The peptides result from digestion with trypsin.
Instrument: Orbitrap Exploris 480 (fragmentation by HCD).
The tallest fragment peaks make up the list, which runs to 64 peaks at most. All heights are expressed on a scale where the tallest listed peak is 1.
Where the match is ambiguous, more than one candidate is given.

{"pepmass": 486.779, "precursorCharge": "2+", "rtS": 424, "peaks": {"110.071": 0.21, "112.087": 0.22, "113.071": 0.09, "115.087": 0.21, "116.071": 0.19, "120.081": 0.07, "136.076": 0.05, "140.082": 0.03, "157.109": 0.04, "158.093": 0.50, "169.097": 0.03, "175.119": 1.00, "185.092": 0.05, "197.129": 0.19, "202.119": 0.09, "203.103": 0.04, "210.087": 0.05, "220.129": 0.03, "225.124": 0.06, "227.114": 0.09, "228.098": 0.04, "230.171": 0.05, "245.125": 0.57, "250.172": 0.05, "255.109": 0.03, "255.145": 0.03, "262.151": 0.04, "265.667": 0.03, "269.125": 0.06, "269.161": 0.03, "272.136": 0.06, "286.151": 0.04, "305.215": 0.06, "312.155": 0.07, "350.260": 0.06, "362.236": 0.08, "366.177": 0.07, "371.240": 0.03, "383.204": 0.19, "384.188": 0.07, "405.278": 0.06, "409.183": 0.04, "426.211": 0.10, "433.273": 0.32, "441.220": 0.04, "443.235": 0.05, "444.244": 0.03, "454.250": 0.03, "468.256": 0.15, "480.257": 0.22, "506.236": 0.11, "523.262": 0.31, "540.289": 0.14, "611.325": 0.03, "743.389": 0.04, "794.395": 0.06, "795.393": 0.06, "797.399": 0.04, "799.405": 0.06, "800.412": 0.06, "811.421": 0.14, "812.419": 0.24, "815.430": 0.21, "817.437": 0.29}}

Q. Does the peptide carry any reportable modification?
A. Yes, the peptide bears a TMTpro tag on the N-terminus.

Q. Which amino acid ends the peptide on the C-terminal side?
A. The residue is arginine (R).

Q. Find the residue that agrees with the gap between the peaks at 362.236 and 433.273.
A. gap=71.037; residue=alanine (A); residue mass=71.037

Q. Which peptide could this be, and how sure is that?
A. [+304.2071]-GAPPGNR - very strong, 98%

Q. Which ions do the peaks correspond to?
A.
m/z 175.119: y1+
m/z 443.235: y4+
m/z 540.289: y5+
m/z 611.325: y6+
m/z 362.236: b1+
m/z 433.273: b2+
m/z 157.109: y1-H2O+
m/z 158.093: y1-NH3+
m/z 272.136: y2-NH3+
m/z 426.211: y4-NH3+
m/z 523.262: y5-NH3+
m/z 405.278: a2+
m/z 269.125: internal-PGN
m/z 366.177: internal-PPGN
m/z 112.087: imm(R-NH3)
m/z 305.215: whole tag